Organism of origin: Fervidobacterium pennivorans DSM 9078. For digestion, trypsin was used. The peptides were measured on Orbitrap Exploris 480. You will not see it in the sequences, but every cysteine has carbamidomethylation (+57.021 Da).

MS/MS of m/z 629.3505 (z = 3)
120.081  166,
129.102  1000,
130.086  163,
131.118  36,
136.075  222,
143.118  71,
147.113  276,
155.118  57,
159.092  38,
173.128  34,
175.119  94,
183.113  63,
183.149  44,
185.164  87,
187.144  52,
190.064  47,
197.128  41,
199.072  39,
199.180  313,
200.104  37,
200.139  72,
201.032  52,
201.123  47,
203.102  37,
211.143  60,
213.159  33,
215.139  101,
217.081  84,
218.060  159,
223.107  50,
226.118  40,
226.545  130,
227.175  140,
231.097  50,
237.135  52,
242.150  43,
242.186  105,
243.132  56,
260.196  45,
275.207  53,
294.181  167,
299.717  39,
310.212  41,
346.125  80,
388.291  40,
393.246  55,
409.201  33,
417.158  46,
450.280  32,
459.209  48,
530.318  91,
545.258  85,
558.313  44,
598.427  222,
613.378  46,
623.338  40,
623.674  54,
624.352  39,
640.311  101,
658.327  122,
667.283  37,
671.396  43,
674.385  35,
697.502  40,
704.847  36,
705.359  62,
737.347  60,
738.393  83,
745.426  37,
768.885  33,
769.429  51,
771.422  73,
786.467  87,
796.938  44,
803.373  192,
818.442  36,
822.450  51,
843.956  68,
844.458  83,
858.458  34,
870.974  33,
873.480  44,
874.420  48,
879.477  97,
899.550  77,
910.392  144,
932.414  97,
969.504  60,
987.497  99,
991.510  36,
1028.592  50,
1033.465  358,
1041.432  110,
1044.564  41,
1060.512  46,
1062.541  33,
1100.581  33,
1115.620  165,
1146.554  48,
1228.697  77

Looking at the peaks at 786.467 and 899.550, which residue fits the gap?
Between the peaks lies a gap of 113.083, matching leucine or isoleucine (L/I), for which the residue mass is 113.084.

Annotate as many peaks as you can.
147.11 is y1 +K, 294.18 is y2 +F, 393.25 is y3 +V, 197.13 is y3 2+, 530.32 is y4 +H, 786.47 is y6 +QK, 899.55 is y7 +L, 450.28 is y7 2+, 1028.59 is y8 +E, 1115.62 is y9 +S, 558.31 is y9 2+, 1228.70 is y10 +L, 671.40 is y11 2+ +L, 843.96 is y14 2+ +SEE, 879.48 is y15 2+ +A, 200.14 is b2 +KA, 545.26 is b5 +SEE, 771.42 is b7 +LL, 858.46 is b8 +S, 987.50 is b9 +E, 1100.58 is b10 +L, 796.94 is b14 2+, 129.10 is y1-H2O, 130.09 is y1-NH3, 769.43 is y6-NH3, 870.97 is y15-NH3 2+, 183.11 is b2-NH3, 969.50 is b9-H2O, 738.39 is b13-H2O 2+, 623.34 is precursor-H2O 3+, 623.67 is precursor-NH3 3+, 346.13 is int(SEE), 459.21 is int(SEEL), 120.08 is imm. F, 844.46 is y14 2+ isotope

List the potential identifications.
KASEELLSELQKHVFK
Confidence in the match: confident, 99%
Next best: none found
Probably co-isolated: LLTEYGCYIK [z=2] - 227.18 is b2, 260.20 is y2, 640.31 is y5, 803.37 is y6, 932.41 is y7, 1033.47 is y8, 1146.55 is y9